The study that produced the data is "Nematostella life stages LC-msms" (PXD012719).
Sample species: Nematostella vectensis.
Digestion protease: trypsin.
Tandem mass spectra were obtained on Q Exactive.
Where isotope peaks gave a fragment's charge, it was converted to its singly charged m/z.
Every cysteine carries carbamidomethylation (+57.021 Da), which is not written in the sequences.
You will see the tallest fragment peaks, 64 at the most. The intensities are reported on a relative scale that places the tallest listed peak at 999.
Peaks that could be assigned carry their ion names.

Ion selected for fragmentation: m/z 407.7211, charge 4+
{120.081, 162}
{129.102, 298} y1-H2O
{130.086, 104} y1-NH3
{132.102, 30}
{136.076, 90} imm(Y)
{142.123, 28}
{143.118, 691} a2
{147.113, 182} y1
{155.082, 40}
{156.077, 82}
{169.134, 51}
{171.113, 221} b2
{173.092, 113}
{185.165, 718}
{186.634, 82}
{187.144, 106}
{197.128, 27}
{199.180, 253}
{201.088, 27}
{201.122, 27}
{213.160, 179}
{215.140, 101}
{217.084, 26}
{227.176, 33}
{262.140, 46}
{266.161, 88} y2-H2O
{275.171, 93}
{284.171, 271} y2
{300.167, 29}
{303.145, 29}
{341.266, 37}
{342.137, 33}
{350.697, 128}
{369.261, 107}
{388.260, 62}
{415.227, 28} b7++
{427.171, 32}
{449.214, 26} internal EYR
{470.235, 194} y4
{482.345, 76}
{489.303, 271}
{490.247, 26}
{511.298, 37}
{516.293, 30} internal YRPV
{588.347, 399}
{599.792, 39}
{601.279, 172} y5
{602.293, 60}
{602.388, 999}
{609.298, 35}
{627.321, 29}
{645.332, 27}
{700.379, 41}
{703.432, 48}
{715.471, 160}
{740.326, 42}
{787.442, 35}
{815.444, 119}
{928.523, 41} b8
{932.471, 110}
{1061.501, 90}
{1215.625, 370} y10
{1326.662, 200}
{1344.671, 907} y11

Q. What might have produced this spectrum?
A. LGLEYRPVVMGEHK
Confidence: near certain, 99%

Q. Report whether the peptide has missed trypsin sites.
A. Missed cleavages: none.

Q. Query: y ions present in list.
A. y1, y2, y4, y5, y10 and y11.

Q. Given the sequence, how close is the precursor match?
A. Taking 407.7211 as the calculated m/z, the error equals +0.1 ppm.

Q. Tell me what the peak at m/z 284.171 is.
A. The ion observed at m/z 284.171 is y2. It represents the last 2 residues (HK), charge 1+.